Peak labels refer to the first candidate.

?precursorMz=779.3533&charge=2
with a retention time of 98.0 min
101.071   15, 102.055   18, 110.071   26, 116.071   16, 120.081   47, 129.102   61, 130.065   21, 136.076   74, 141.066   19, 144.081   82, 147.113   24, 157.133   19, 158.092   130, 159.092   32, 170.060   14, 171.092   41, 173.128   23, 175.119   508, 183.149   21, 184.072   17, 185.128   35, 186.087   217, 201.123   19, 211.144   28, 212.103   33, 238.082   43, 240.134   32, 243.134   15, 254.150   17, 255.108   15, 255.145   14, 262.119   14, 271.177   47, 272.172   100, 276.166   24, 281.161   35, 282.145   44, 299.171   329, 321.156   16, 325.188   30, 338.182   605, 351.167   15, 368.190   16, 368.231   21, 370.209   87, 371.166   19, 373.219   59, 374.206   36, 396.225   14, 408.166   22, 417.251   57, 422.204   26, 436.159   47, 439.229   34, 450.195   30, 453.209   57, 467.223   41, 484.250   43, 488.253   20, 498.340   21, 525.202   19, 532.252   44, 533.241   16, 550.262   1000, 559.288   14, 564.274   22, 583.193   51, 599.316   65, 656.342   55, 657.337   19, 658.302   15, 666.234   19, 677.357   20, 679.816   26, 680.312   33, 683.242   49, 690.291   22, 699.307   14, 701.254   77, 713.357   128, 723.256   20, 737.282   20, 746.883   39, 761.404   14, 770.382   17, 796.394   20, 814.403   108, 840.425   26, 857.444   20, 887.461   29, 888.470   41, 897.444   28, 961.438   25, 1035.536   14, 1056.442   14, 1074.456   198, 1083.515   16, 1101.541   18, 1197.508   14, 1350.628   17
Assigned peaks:
- 175.12: y1 +R
- 338.18: y2 +Y
- 453.21: y3 +D
- 550.26: y4 +P
- 701.25: y5 +C(+47.98)
- 1074.46: y8 +PLY
- 186.09: b2 +NA
- 299.17: b3 +L
- 370.21: b4 +A
- 484.25: b5 +N
- 857.44: b8 +PLY
- 321.16: y2-NH3
- 532.25: y4-H2O
- 533.24: y4-NH3
- 683.24: y5-H2O
- 1056.44: y8-H2O
- 281.16: b3-H2O
- 282.15: b3-NH3
- 467.22: b5-NH3
- 564.27: b6-NH3
- 677.36: b7-NH3
- 840.43: b8-NH3
- 158.09: a2
- 271.18: a3
- 157.13: internal-AL-CO
- 183.15: internal-PL-CO
- 185.13: internal-AL
- 211.14: internal-PL
- 212.10: internal-NP
- 325.19: internal-NPL
- 374.21: internal-PLY
- 396.23: internal-LANP
- 488.25: internal-NPLY
- 525.20: internal-PLYC(+47.98)
- 737.28: internal-PLYC(+47.98)PD
- 136.08: immonium Y
Best candidate: NALANPLYC(+47.98)PDYR (confidence 90%)
Elemental formula: C67H100N18O23S; Monoisotopic mass: 1556.6929 Da; Bond coverage: 9 of 12; Organism: Mus musculus; Neutral mass: 1556.692 Da; Residues the ladder does not order: N1-A2, P6-Y8

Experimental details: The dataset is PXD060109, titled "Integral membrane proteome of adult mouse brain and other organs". The specimen is from Mus musculus. Sample conditions: genotype: wild type; material: intestine; extract: integral membrane fraction (carbonate-extracted); time: adult. The protein sample was treated with trypsin for digestion.